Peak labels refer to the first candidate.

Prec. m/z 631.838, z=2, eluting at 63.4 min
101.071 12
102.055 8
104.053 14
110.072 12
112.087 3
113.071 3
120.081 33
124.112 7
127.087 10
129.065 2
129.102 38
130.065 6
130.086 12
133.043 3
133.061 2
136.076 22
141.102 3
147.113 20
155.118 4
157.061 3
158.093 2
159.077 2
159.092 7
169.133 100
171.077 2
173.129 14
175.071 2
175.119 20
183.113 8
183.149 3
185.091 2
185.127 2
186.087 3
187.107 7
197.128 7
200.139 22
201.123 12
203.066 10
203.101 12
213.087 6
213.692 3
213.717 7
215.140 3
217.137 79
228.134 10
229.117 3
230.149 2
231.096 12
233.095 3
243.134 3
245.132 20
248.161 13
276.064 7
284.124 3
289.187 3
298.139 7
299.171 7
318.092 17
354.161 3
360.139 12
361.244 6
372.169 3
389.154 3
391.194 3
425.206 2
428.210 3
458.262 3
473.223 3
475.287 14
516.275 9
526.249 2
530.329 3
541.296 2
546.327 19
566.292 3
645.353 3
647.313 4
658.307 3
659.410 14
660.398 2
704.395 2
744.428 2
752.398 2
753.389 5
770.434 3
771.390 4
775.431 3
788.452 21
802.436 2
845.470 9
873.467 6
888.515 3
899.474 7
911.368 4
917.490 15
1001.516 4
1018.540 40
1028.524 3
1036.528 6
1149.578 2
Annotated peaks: 147.11 is y1 | 248.16 is y2 | 361.24 is y3 | 475.29 is y4 | 546.33 is y5 | 659.41 is y6 | 788.45 is y7 | 917.49 is y8 | 1018.54 is y9 | 1149.58 is y10 | 245.13 is b2 | 129.10 is y1-H2O | 130.09 is y1-NH3 | 230.15 is y2-H2O | 458.26 is y4-NH3 | 770.43 is y7-H2O | 899.47 is y8-H2O | 1001.52 is y9-NH3 | 566.29 is y10-H2O++ | 217.14 is a2 | 299.17 is internal LAN | 360.14 is internal TEE | 473.22 is internal TEEL | 102.06 is immonium E | 104.05 is immonium M
Assignment: LMTEELANLTK
Reliability: near certain
Monoisotopic mass: 1261.6588 Da
Intensity explained: 41%
Backbone bonds with an ion: 10 of 10
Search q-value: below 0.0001
From protein: SMC hinge domain-containing protein (DPMN_168913, A0A9D4F629)
Protein's organism: Dreissena polymorpha
Order not fixed by the main ion series: none

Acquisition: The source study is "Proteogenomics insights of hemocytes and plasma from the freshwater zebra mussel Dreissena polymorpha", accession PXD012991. Sampled organism(s): Dreissena polymorpha. Protein digestion was performed with trypsin. MS used: Q Exactive.